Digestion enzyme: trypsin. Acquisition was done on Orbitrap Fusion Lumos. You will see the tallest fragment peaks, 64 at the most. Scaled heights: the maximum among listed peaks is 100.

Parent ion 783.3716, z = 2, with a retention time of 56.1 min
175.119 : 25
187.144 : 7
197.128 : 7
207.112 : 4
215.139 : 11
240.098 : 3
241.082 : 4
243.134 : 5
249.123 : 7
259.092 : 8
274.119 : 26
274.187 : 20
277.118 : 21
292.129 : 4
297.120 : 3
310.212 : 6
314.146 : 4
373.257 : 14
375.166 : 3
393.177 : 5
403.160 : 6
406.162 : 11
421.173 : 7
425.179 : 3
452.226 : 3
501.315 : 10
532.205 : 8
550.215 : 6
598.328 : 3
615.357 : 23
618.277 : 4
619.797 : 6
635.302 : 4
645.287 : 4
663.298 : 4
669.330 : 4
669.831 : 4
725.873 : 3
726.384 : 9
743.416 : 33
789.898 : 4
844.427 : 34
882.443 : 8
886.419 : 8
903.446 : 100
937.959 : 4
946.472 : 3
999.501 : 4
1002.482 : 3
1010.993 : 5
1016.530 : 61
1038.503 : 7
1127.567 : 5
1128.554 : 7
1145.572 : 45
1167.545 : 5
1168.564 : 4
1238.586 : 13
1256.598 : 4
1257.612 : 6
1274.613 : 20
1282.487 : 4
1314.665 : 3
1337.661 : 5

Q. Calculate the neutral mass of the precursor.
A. First m/z − 1.00728, then × 2: 1564.729 Da.

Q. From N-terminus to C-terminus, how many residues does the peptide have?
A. The peptide is 13 residues long.

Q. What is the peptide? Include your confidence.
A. GSFEELC(+57.02)QNQVVR
Probability correct: 0.99

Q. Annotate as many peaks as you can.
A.
175.119	y1
274.187	y2
373.257	y3
501.315	y4
615.357	y5
743.416	y6
903.446	y7
452.226	y7++
1016.530	y8
1145.572	y9
1274.613	y10
292.129	b3
421.173	b4
550.215	b5
663.298	b6
598.328	y5-NH3
726.384	y6-NH3
886.419	y7-NH3
999.501	y8-NH3
1127.567	y9-H2O
1128.554	y9-NH3
1256.598	y10-H2O
274.119	b3-H2O
403.160	b4-H2O
532.205	b5-H2O
645.287	b6-H2O
393.177	a4
635.302	a6
215.139	internal EL-CO
241.082	internal EE-H2O
243.134	internal EL
249.123	internal FE-CO
259.092	internal EE
277.118	internal FE
406.162	internal FEE
1257.612	y10-H2O isotope

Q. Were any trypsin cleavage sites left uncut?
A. Zero.

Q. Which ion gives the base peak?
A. m/z 903.446 is y7: the last 7 residues (CQNQVVR), charge 1+.

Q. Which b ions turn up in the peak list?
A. b3, b4, b5 and b6.